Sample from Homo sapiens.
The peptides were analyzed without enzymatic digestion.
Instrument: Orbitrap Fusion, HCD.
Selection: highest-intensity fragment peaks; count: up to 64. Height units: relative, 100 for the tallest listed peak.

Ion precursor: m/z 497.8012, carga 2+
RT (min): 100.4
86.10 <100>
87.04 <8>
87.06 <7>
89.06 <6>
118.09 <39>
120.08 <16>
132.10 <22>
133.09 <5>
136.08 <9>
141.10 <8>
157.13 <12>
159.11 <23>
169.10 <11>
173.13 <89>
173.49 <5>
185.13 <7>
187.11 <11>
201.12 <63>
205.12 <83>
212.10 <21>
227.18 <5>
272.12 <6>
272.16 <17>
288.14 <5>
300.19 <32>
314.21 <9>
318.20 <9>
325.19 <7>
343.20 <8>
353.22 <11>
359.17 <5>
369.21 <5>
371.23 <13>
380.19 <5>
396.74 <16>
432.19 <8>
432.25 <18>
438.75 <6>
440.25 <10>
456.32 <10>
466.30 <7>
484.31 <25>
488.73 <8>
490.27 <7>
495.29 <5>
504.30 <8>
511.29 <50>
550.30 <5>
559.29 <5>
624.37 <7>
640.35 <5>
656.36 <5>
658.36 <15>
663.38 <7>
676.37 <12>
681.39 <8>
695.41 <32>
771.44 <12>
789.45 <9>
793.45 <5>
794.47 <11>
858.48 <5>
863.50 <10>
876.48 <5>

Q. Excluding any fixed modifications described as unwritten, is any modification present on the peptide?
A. No, none to report.

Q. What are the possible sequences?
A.
  SLLGLPNPAL, confident

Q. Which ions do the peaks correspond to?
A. {"86.10": "imm. L/I", "87.06": "imm. N", "132.10": "y_1", "141.10": "PA-CO internal", "169.10": "PA internal", "173.13": "a_2", "185.13": "y_2-H2O", "201.12": "b_2", "212.10": "PN internal", "227.18": "LL internal", "300.19": "y_3", "314.21": "b_3", "325.19": "LPN internal", "353.22": "b_4-H2O", "371.23": "b_4", "380.19": "PNPA internal", "456.32": "a_5", "466.30": "b_5-H2O", "484.31": "b_5", "511.29": "y_5", "624.37": "y_6", "681.39": "y_7", "695.41": "b_7", "794.47": "y_8", "863.50": "b_9"}
Probable second peptide in the scan: SLAAFSVISV/2 at m/z 497.29, with y_1 118.09, y_2 205.12, b_3 272.16, y_3 318.20, b_4 343.20, b_5 490.27, y_5 504.30, b_7 676.37, b_8 789.45, y_8 793.45, b_9 876.48